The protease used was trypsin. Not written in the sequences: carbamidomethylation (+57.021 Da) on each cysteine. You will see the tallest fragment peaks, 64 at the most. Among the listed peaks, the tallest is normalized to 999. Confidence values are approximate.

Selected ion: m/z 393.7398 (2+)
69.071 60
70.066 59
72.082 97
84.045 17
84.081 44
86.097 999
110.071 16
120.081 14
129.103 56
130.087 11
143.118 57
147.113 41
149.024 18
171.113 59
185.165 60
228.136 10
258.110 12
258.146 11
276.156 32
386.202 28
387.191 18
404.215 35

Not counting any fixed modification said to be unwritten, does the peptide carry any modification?
Negative.

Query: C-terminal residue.
That is lysine (K).

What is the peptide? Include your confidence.
IGLVQEK
Certainty: 95%
Alternatives: none in contention

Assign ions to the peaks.
72.082 -> immonium V; 84.045 -> immonium E-18; 84.081 -> immonium K-17; 86.097 -> immonium L/I; 129.103 -> y_1-18; 130.087 -> y_1-17; 143.118 -> a_2; 147.113 -> y_1; 171.113 -> b_2; 228.136 -> internal-VQ; 258.110 -> internal-QE; 258.146 -> y_2-18; 276.156 -> y_2; 386.202 -> y_3-18; 387.191 -> y_3-17; 404.215 -> y_3

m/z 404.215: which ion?
What appears at m/z 404.215 is y_3, namely the last 3 residues (QEK), charge 1+.